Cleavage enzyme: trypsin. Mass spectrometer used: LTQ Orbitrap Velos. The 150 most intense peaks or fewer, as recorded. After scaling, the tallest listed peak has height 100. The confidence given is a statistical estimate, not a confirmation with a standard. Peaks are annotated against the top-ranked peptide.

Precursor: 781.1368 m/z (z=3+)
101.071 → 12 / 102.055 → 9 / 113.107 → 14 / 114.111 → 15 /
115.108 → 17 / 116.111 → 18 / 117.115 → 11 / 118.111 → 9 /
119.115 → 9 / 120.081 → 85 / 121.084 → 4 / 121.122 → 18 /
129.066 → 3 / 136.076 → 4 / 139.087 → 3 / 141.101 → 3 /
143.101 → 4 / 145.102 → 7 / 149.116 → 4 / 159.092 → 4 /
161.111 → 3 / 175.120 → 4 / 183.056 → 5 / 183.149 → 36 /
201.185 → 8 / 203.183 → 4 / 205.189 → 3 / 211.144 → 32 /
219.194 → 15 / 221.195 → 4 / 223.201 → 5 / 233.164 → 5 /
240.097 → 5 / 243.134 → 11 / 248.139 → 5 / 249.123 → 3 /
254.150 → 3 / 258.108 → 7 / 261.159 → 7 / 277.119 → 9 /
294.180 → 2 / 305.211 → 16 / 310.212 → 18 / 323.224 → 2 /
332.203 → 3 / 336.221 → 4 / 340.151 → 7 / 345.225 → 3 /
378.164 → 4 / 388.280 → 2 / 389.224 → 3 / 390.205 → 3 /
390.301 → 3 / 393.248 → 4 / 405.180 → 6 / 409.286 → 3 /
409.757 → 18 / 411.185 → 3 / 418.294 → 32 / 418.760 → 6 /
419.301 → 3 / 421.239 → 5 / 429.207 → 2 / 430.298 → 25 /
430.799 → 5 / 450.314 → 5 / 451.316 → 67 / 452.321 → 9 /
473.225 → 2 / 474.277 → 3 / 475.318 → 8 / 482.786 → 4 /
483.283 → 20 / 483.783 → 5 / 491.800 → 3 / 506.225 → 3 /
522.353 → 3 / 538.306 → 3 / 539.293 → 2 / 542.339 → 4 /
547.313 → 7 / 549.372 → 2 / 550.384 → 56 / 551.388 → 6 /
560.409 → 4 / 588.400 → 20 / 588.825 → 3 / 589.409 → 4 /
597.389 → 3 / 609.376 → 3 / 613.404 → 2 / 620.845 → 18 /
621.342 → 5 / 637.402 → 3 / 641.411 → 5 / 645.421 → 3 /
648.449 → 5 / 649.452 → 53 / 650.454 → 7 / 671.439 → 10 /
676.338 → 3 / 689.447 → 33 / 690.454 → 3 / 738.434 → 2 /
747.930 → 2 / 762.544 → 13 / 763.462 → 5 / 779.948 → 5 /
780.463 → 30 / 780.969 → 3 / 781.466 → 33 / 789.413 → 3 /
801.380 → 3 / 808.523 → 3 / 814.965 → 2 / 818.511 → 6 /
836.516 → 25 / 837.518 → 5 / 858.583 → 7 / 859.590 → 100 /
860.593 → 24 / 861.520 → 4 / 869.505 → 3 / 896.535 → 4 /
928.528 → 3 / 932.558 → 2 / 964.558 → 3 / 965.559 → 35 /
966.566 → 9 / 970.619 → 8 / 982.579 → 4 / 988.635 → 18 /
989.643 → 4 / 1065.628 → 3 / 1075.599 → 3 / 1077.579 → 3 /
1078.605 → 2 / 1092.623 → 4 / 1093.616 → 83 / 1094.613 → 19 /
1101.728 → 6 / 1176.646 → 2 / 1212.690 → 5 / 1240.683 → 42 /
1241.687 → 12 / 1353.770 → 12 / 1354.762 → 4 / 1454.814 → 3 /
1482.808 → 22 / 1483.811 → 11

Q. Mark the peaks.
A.
451.316	y1 +K(itraq8)
550.384	y2 +V
649.452	y3 +V
762.544	y4 +I
859.590	y5 +P
430.298	y5++
988.635	y6 +E
418.294	b1 +(itraq8)-L
475.318	b2 +G
588.400	b3 +L
689.447	b4 +T
836.516	b5 +F
965.559	b6 +E
1093.616	b7 +Q
1240.683	b8 +F
1353.770	b9 +L
1482.808	b10 +E
970.619	y6-H2O
671.439	b4-H2O
818.511	b5-H2O
1075.599	b7-H2O
390.301	a1
560.409	a3
808.523	a5
1065.628	a7
1212.690	a8
1454.814	a10
183.149	PI-CO internal
211.144	PI internal
233.164	FL-CO internal
240.097	EQ-H2O internal
243.134	LE internal
249.123	TF internal
258.108	EQ internal
261.159	FL internal
277.119	FE internal
310.212	PIV internal
378.164	TFE internal
506.225	TFEQ internal
101.071	imm. Q
102.055	imm. E
305.211	cleaved tag
113.107	tag reporter
114.111	tag reporter
115.108	tag reporter
116.111	tag reporter
117.115	tag reporter
118.111	tag reporter
119.115	tag reporter
121.122	tag reporter
419.301	b1 iso1
430.799	y5++ iso1
452.321	y1 iso1
551.388	y2 iso1
589.409	b3 iso1
650.454	y3 iso1
690.454	b4 iso1
837.518	b5 iso1
860.593	y5 iso1
966.566	b6 iso1
989.643	y6 iso1
1094.613	b7 iso1
1241.687	b8 iso1
1354.762	b9 iso1
1483.811	b10 iso1

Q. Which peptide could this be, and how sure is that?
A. (itraq8)-LGLTFEQFLEPIVVK(itraq8) (prob. 99%)

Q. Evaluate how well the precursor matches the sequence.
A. A theoretical m/z of 781.1379 puts the error at -1.4 ppm.

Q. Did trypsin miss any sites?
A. None present.